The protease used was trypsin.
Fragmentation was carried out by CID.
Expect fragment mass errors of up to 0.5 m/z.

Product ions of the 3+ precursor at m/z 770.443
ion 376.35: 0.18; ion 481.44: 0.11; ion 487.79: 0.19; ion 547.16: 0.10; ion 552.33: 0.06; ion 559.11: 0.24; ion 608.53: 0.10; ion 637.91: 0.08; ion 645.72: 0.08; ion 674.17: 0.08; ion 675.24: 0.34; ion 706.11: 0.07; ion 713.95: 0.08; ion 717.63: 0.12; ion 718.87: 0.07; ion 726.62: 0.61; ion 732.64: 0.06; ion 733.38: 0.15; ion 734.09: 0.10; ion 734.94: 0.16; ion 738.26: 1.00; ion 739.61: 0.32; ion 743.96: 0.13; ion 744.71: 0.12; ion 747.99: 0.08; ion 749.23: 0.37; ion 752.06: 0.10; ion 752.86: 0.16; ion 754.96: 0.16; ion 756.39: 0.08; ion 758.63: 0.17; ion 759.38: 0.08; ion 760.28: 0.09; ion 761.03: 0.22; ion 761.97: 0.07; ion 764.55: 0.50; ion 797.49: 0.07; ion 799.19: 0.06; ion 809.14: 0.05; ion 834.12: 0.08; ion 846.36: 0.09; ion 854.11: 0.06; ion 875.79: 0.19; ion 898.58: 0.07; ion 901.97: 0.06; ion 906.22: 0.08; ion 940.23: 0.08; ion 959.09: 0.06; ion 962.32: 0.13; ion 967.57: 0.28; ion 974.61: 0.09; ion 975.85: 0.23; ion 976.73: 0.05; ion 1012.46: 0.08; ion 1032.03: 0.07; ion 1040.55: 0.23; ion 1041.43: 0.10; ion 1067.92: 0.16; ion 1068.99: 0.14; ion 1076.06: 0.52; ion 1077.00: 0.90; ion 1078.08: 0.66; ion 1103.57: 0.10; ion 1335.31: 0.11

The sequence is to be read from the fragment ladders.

At charge 3+, a precursor m/z of 770.443 gives a neutral mass of 2308.307 Da.

y series (read from the C-terminus; start 19.018, water plus a proton):
y1 376.35: +357.33 = K(+229.16)
y2 733.38: +357.03 = K(+229.16)
y3 846.36: +112.98 = L/I
y4 974.61: +128.25 = Q
y5 1103.57: +128.96 = E
Whole peptide (MH+) minus the last y ion: 1205.74 = a gap that this step does not resolve

b series (read from the N-terminus; start 1.007, a proton):
b? 559.11: +558.10 = a gap that this step does not resolve
b? 706.11: +147.00 = F
b? 834.12: +128.01 = Q
b? 962.32: +128.20 = Q

The complement of y 1103.57 lies 244.43 from b 962.32: a mass that would fit D + E, or F + P, or L/I + M, or M(+15.99) + P

These steps get as far as <558.10>FQQ<244.43>EQLK(tmt)K(tmt), leaving the gaps open. Read L as L or I.

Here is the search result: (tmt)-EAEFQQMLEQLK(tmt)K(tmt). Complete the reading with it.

The gap of 558.10 is (tmt)-EAE, calculated 558.285.
The gap of 244.43 is ML, calculated 244.125.
Its calculated mass is 2308.307 Da, and the precursor gives 2308.307.

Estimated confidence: very strong
Peak identities: {"376.35": "y1 +K(tmt)", "733.38": "y2 +K(tmt)", "846.36": "y3 +L", "974.61": "y4 +Q", "487.79": "y4^2+", "1103.57": "y5 +E", "552.33": "y5^2+", "674.17": "y7^2+ +ML", "738.26": "y8^2+ +Q", "875.79": "y10^2+ +FQ", "940.23": "y11^2+ +E", "975.85": "y12^2+ +A", "559.11": "b3 +(tmt)-EAE", "706.11": "b4 +F", "834.12": "b5 +Q", "962.32": "b6 +Q", "547.16": "b7^2+ +M", "967.57": "b12^2+", "764.55": "p-H2O^3+"}